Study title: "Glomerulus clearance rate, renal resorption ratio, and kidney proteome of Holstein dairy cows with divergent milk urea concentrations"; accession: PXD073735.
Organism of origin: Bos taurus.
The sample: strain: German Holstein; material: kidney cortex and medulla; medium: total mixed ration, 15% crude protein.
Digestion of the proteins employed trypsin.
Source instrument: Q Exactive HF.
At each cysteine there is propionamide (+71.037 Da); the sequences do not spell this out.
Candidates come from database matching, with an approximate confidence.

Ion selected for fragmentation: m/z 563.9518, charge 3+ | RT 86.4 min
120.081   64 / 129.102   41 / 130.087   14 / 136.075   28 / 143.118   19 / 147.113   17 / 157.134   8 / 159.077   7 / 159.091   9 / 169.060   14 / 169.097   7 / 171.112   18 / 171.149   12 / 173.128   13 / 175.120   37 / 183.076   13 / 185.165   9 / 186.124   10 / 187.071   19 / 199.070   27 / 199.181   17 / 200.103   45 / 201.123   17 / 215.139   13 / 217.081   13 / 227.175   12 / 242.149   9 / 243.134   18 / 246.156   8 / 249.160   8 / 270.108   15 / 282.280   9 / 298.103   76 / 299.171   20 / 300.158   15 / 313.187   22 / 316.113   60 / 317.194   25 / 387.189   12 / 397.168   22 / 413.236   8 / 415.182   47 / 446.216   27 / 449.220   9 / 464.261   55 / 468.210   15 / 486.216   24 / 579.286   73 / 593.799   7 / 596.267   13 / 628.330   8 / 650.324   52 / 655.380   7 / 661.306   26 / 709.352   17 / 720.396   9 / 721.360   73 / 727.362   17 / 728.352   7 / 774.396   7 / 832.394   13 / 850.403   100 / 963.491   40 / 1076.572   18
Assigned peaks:
y1 175.120
y2 246.156
y3 317.194
y4 464.261
y5 579.286
y6 650.324
y7 721.360
y8 850.403
y9 963.491
y10 1076.572
b2 187.071
b3 316.113
b4 415.182
b5 486.216
b7 727.362
y8-H2O 832.394
b2-H2O 169.060
b3-H2O 298.103
b4-H2O 397.168
b5-H2O 468.210
b6-H2O 596.267
b7-H2O 709.352
a2 159.077
a4 387.189
VA-CO internal 143.118
VA internal 171.112
SE-H2O internal 199.070
LL-CO internal 199.181
AQ internal 200.103
LE-CO internal 215.139
SE internal 217.081
LL internal 227.175
QL internal 242.149
LE internal 243.134
VAQ internal 299.171
AQL internal 313.187
immonium F 120.081
Top candidate: [+42.0106]-GSEVAQLLEAADFAAR
Assignment confidence: 99%
Calculated mass: 1688.8370 Da
Error: -2.0 ppm
Intensity explained: 76%
Bond coverage: 14 of 15
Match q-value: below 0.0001
Source protein: Guanosine-3',5'-bis(diphosphate) 3'-pyrophosphohydrolase MESH1 (HDDC3, F1MR07)
Protein positions: 2-17
Organism: Bos taurus
Observed mass: 1688.834 Da